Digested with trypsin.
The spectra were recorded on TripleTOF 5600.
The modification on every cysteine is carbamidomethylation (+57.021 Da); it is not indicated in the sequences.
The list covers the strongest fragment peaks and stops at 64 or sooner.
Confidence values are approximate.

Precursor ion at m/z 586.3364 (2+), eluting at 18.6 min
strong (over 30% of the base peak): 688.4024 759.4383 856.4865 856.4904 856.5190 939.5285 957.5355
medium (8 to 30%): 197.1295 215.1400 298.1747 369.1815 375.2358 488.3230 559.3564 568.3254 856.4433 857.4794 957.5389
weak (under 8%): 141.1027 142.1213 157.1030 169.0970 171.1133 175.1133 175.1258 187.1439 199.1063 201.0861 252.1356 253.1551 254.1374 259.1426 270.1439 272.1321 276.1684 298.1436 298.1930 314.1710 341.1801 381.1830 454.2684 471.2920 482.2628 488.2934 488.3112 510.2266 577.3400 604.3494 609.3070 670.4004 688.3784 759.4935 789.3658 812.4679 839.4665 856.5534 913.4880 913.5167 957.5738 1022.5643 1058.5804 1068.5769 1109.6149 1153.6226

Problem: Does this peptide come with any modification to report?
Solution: No reportable modification.

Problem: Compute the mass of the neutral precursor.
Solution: The expression (m/z − 1.00728) × 2 evaluates to 1170.658 Da.

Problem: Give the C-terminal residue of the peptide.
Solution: Arginine, written R.

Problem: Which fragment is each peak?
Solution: 276.1684 = y2, 375.2358 = y3, 488.3230 = y4, 559.3564 = y5, 688.4024 = y6, 759.4383 = y7, 856.4904 = y8, 957.5355 = y9, 1058.5804 = y10, 215.1400 = b2, 259.1426 = y2-NH3, 471.2920 = y4-NH3, 670.4004 = y6-H2O, 839.4665 = y8-NH3, 939.5285 = y9-H2O, 197.1295 = b2-H2O, 298.1747 = b3-H2O, 187.1439 = a2, 577.3400 = prec-H2O²⁺, 141.1027 = PA-CO internal, 169.0970 = PA internal, 171.1133 = TP-CO internal, 199.1063 = TP internal, 201.0861 = AE internal, 252.1356 = TPA-H2O internal, 270.1439 = TPA internal, 298.1436 = PAE internal, 314.1710 = EAL internal, 369.1815 = PAEA internal, 482.2628 = PAEAL internal, 857.4794 = y8 iso1

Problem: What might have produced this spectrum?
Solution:
* LTTPAEALVTR: 0.99